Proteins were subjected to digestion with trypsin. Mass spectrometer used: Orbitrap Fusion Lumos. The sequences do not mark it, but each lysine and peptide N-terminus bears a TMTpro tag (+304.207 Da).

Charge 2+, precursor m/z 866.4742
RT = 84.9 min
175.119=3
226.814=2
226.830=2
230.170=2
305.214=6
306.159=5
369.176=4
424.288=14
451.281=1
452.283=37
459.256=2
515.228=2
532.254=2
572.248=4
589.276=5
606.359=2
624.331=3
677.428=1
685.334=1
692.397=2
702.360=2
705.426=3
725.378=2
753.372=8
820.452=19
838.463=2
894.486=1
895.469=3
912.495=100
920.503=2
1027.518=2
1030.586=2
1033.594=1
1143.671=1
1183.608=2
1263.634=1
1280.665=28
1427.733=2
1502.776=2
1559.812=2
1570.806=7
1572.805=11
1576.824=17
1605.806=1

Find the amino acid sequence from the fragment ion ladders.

The precursor sits at m/z 866.4742 with charge 2+, so the neutral mass is 1730.934 Da.

Start at 19.018 (water plus a proton) and follow the y series from the C-terminus:
y1 175.119: +156.101 = R
y2 306.159: +131.040 = M
y4 532.254: +226.095 = tentatively E + P, order unknown
y5 589.276: +57.022 = G
y6 702.360: +113.084 = L/I
y8 912.495: +210.135 = tentatively L/I + P, order unknown
y9 1027.518: +115.023 = D
y(n) 1183.608: +156.090 = tentatively R, or G + V, order unknown
y(n) 1280.665: +97.057 = P
Going from the last y ion to the whole peptide (MH+): 451.28 = F with the terminal +304.21

The b series goes from the N-terminus, and its starting value is a proton (1.007):
b1 452.283: +451.276 = F with the terminal +304.21
b3 606.359: +154.076 = tentatively G + P, order unknown
b4 705.426: +99.067 = V
b5 820.452: +115.026 = D
b7 1030.586: +210.134 = tentatively L/I + P, order unknown
b8 1143.671: +113.085 = L/I

From b 606.359, y 1183.608 and the neutral mass: 57.02 = G

The steps fix FPGVD{210.134}LG{226.095}MR, where a mass stands for residues that they leave open. I and L are not distinguished.

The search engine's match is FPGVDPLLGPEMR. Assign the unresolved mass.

210.134: PL, 210.137 by calculation
226.095: PE, 226.095 by calculation
Whole peptide: calculated 1730.935 Da, measured 1730.934.

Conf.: high
What each peak is:
912.495 → y8
452.283 → b1
1280.665 → y12
820.452 → b5
424.288 → a1
305.214 → intact tag
306.159 → y2
589.276 → y5
572.248 → y5-17
369.176 → int PGVD
895.469 → y8-17
705.426 → b4
175.119 → y1
1027.518 → y9
1030.586 → b7
702.360 → y6
515.228 → y4-17
532.254 → y4
1183.608 → y11
606.359 → b3
894.486 → y8-18
1143.671 → b8
685.334 → y6-17
1263.634 → y12-17
677.428 → a4